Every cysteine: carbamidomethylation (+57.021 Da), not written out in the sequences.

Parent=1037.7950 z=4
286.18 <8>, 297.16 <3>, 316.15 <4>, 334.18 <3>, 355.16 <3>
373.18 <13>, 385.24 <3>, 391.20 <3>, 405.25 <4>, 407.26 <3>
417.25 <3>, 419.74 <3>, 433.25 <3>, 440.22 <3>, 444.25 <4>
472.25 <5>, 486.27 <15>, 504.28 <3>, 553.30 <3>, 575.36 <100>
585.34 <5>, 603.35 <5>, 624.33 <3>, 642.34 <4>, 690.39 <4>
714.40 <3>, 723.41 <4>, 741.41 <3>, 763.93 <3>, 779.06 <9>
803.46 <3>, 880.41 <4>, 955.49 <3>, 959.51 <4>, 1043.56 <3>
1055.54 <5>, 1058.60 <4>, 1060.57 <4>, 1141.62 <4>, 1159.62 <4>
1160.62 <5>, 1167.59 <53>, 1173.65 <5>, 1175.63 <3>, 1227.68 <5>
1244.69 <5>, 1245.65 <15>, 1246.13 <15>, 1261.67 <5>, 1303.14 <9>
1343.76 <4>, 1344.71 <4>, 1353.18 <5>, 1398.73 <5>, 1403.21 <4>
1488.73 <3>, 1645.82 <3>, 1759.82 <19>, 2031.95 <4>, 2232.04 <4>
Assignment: VSVFGIEQSLLAVTVDGVPQAQTSWHHTGSNVIDPAFLK 90%
Molecular formula: C188H291N49O57
Share of listed intensity explained: 59%
Bond coverage: 17 of 38
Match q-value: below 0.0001
From protein: TonB-dependent receptor (Pden_2610, A1B5A3)
Residues: 90-128
Protein's organism: Paracoccus denitrificans
Neutral mass: 4147.151 Da
Residues the ladder does not order: V1-V3, G5-I6, E7-L10, T14-V15, D16-V18, P19-Q22, T23-H26, G29-V32, P35-A36, F37-K39
Ions assigned:
286.18 → b3
297.16 → int. PQA
316.15 → int. TVD
334.18 → int. SVF
385.24 → int. SLLA
391.20 → int. SVFG
405.25 → a4
407.26 → y3
417.25 → int. VFGI
433.25 → b4
575.36 → y5
585.34 → b6-H2O
603.35 → b6
690.39 → y6
803.46 → y7
955.49 → y17++
1060.57 → b10
1160.62 → y11
1167.59 → y21++
1173.65 → b11
1227.68 → b12-NH3
1244.69 → b12
1261.67 → y12
1303.14 → y24++
1343.76 → b13
1398.73 → y13
1403.21 → y26++

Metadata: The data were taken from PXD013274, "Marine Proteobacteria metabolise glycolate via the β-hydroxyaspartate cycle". The sample originates from Paracoccus denitrificans PD1222. Conditions of this sample: strain: PD1222; material: cells; time: mid-exponential phase; extract: SDS lysate, tryptic peptides (SP3). Digestion: trypsin. MS used: Q Exactive.